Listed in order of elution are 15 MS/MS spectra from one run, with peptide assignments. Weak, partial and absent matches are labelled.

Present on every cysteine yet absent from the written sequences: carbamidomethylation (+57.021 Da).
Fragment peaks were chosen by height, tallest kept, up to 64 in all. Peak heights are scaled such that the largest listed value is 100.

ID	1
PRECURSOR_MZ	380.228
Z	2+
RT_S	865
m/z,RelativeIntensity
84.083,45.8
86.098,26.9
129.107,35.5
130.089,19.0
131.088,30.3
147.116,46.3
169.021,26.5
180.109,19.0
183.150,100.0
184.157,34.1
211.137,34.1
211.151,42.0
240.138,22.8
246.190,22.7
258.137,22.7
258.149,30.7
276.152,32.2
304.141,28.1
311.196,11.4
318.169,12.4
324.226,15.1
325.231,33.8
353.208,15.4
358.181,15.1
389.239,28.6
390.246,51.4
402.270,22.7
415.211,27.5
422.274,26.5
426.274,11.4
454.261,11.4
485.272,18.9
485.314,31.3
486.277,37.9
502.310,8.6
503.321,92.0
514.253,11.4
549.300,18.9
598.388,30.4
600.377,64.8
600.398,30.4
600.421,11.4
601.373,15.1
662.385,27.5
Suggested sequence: unknown

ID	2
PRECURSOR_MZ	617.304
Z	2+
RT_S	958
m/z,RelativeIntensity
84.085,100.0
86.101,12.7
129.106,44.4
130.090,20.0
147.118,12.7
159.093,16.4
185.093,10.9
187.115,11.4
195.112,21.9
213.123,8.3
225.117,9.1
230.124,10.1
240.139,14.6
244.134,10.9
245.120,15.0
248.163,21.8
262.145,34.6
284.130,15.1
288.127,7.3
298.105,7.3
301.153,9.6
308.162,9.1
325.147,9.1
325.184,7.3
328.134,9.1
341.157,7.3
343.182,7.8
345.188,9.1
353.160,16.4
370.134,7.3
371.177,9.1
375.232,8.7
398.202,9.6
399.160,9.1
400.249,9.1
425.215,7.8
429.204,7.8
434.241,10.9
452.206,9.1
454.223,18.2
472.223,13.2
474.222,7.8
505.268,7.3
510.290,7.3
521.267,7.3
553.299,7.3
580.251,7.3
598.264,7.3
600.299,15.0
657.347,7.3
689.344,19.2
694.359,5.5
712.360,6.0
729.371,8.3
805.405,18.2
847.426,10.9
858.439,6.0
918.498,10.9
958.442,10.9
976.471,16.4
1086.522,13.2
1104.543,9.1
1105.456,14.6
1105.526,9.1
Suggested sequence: EKEIQENDTK - 0.70
Interpreted peaks:
y2	248.163
y8	976.471
y9-H2O	1086.522
y7	847.426
y8-H2O	958.442
y9	1104.543

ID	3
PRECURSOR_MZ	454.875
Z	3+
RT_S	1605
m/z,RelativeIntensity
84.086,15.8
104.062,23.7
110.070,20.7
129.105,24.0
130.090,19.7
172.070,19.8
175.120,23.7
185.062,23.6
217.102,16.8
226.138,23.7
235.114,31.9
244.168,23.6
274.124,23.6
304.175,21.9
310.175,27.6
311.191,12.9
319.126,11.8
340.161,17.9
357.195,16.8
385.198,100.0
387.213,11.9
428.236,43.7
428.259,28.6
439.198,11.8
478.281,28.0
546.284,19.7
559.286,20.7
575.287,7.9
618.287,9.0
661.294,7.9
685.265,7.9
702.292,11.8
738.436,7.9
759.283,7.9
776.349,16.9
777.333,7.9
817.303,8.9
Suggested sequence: RNNAMDDELER - 0.70
Interpreted peaks:
b3	385.198
y1	175.120
y4	546.284
y6	776.349
a3	357.195
b4-NH3	439.198
b6	702.292
b6-NH3	685.265

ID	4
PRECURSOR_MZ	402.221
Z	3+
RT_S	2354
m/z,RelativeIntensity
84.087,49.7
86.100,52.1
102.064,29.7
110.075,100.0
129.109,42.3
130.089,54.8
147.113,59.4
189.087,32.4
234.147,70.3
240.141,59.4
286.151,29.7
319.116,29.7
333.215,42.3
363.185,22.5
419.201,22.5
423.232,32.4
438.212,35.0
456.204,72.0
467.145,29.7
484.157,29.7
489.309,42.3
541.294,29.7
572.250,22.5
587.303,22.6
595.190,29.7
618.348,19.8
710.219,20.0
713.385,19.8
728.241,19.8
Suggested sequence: EKDTLEGVVSK - 0.90
Backbone bonds with an ion: 5 of 10
Interpreted peaks:
b4-H2O	456.204
y2	234.147
y1	147.113
y1-NH3	130.089
y3	333.215
y5	489.309
b5	587.303
y6	618.348

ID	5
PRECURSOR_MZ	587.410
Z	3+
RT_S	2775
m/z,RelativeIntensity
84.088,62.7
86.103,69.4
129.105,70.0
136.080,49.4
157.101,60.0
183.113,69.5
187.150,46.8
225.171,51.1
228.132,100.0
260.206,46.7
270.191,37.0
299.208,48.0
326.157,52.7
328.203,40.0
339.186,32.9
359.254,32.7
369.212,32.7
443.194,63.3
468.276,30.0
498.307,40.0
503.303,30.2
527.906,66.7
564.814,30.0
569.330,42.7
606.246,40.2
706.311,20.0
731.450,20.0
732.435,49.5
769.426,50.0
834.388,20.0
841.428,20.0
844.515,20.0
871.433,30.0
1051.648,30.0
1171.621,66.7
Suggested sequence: none found

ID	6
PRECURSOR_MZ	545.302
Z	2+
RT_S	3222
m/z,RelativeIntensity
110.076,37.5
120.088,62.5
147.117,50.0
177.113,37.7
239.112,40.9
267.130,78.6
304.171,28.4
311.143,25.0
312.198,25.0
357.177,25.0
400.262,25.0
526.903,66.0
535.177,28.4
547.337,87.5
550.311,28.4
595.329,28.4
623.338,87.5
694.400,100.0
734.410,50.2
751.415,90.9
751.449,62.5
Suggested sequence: [Gln->pyro-Glu]-QKVGFFRPK - 0.45
Interpreted peaks:
y5	694.400
y6	751.415
y4	547.337
y6-NH3	734.410
y3	400.262

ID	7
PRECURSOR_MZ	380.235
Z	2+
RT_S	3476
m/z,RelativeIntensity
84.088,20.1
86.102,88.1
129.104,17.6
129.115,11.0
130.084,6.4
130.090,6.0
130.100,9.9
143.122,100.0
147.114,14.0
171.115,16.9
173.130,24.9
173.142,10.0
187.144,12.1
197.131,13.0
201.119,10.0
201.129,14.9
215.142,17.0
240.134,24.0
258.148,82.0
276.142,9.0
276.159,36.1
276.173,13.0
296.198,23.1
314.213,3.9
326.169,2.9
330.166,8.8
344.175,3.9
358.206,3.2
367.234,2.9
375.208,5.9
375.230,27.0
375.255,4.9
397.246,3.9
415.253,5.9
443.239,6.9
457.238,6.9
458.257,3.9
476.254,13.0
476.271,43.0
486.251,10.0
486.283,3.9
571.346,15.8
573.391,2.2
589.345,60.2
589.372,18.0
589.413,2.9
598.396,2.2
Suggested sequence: GLLTVEK - 0.85
Backbone bonds with an ion: 5 of 6 | From protein: Aconitate hydratase B (acnB, P56418) | Residues: 552-558
Interpreted peaks:
a2	143.122
y2-H2O	258.148
y5	589.345
y4	476.271
y2	276.159
y3	375.230
LTV-H2O internal	296.198
y1-H2O	129.104
b2	171.115
y5-H2O	571.346
y1	147.114
TVE internal	330.166
LTV internal	314.213
y4-H2O	458.257
y3-NH3	358.206
b4-H2O	367.234

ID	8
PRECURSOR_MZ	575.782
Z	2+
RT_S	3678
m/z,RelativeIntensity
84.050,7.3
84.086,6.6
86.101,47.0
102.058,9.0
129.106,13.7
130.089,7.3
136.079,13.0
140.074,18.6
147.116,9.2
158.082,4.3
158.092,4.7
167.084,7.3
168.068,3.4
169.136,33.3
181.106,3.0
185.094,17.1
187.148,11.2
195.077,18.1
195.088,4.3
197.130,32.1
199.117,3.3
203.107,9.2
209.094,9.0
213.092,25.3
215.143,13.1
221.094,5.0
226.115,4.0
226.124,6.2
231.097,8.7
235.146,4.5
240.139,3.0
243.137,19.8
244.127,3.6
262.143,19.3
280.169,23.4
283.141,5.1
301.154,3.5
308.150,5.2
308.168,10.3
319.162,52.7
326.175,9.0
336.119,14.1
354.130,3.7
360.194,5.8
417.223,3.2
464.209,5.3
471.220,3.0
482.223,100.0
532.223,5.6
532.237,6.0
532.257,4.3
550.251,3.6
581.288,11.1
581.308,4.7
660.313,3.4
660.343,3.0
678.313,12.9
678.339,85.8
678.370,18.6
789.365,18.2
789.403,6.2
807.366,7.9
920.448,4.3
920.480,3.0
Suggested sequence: unknown

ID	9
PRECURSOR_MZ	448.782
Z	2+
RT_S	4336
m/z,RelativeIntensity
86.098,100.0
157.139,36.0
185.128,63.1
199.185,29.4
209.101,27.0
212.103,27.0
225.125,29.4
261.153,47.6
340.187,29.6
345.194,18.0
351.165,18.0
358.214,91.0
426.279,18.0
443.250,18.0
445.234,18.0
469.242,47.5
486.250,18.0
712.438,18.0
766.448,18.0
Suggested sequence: LALIQPNK - 0.85
Backbone bonds with an ion: 3 of 7
Interpreted peaks:
immonium L/I	86.098
y3	358.214
b2	185.128
y2	261.153
y4-NH3	469.242
PN internal	212.103
y6	712.438
y7-NH3	766.448

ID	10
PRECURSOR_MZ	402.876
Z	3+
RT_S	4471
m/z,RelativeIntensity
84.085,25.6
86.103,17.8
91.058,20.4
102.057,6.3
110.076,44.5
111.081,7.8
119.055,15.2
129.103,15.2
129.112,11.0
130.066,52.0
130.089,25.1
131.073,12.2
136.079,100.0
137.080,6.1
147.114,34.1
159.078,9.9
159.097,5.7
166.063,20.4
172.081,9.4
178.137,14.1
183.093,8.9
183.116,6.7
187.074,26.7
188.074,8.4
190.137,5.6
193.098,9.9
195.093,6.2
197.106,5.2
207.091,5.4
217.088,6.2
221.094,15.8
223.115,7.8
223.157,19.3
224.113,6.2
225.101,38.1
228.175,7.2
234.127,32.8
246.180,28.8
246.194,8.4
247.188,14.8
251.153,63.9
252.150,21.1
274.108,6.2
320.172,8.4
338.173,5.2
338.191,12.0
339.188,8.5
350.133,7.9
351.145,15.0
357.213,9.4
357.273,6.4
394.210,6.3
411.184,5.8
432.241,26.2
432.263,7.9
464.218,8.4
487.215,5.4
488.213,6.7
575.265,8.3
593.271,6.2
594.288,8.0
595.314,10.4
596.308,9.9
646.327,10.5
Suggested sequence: no confident match

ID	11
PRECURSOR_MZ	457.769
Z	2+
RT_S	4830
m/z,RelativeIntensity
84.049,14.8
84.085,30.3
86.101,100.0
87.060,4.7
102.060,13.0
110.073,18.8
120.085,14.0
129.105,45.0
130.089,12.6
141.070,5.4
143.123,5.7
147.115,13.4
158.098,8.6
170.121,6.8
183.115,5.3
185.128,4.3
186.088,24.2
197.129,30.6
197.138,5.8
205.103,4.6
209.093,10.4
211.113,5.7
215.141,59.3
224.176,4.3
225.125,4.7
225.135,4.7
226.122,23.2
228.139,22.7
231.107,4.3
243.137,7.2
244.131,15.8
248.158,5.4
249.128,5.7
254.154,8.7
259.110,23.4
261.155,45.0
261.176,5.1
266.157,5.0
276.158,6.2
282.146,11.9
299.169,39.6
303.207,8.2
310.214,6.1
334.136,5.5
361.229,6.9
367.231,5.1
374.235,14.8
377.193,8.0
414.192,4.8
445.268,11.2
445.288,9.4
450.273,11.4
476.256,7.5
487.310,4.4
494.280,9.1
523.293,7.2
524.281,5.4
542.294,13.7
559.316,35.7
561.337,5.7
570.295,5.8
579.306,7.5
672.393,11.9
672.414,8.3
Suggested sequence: ELINALNK - 0.95
Backbone bonds with an ion: 6 of 7 | From protein: Uncharacterized protein HP_1531 (HP_1531, P64665) | Residues: 64-71
Interpreted peaks:
a2	215.141
y2	261.155
INA internal	299.169
y5	559.316
y2-NH3	244.131
y3	374.235
y5-NH3	542.294
y1	147.115
y4	445.268
y6	672.414
b2	243.137
b5-H2O	523.293
b5-NH3	524.281
b2-H2O	225.125

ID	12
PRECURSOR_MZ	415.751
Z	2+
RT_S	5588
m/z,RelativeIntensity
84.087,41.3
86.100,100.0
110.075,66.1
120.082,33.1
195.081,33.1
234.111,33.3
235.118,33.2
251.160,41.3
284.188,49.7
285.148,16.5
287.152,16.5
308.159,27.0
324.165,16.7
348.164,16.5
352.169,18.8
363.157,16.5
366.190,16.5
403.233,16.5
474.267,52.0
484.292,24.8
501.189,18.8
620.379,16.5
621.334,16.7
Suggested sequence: no peptide assigned

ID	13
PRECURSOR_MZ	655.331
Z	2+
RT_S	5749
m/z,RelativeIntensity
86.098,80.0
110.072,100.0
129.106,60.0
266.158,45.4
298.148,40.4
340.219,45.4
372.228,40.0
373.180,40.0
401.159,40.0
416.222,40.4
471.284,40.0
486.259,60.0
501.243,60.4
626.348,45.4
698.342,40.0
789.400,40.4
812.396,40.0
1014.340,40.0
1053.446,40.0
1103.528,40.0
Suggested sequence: unassigned

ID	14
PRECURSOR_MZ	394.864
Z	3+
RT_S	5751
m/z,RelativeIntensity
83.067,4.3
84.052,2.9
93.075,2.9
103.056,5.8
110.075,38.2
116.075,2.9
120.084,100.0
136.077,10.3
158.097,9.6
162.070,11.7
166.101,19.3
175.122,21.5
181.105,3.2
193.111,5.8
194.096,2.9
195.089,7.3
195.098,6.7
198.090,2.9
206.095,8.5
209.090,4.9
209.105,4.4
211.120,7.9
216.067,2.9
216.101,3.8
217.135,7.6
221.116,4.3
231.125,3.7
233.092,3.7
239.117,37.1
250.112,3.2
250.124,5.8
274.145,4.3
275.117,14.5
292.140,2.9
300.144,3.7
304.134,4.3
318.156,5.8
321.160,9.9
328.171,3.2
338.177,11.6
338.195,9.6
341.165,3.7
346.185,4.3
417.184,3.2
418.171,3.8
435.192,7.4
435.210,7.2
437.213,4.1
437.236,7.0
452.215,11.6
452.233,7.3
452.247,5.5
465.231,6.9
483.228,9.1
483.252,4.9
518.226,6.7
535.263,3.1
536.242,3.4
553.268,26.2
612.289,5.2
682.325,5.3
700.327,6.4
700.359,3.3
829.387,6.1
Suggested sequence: HTPFFTNYR - 0.85
Backbone bonds with an ion: 5 of 8
Interpreted peaks:
b2	239.117
y4	553.268
y2	338.177
immonium Y	136.077
y2-NH3	321.160
b4	483.228
a2	211.120
y3-NH3	435.192
y3	452.233
b4-H2O	465.231
y5	700.327
y6-H2O	829.387
b3-H2O	318.156
y5-H2O	682.325
b5-H2O	612.289
y4-NH3	536.242
y4-H2O	535.263

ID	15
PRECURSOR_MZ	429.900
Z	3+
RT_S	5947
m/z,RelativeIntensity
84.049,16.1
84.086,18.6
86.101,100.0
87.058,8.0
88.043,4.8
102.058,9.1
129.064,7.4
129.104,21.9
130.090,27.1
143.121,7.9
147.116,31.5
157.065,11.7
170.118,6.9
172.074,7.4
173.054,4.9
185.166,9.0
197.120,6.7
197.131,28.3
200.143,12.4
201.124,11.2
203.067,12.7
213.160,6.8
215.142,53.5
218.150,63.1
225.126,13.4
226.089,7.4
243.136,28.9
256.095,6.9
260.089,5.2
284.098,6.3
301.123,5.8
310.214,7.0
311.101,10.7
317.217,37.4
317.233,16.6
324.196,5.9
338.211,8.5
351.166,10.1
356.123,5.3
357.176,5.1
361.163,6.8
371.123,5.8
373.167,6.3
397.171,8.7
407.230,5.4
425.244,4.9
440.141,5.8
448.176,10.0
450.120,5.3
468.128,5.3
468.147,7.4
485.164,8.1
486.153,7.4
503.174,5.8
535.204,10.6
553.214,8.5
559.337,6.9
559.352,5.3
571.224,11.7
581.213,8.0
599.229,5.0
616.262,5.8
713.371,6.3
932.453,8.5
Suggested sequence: EIISDGNELVAK - 0.90
Backbone bonds with an ion: 5 of 11
Interpreted peaks:
y2	218.150
a2	215.142
y3	317.217
b2	243.136
y1-H2O	129.104
b2-H2O	225.126
y2-NH3	201.124
b3-H2O	338.211
y9	932.453
y7-NH3	713.371
y5	559.352
SDG internal	260.089
NEL internal	357.176
b4-H2O	425.244

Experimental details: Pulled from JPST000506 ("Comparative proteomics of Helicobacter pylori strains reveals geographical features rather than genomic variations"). Experimental condition: organism: Helicobacter pylori. Protein cleavage by trypsin.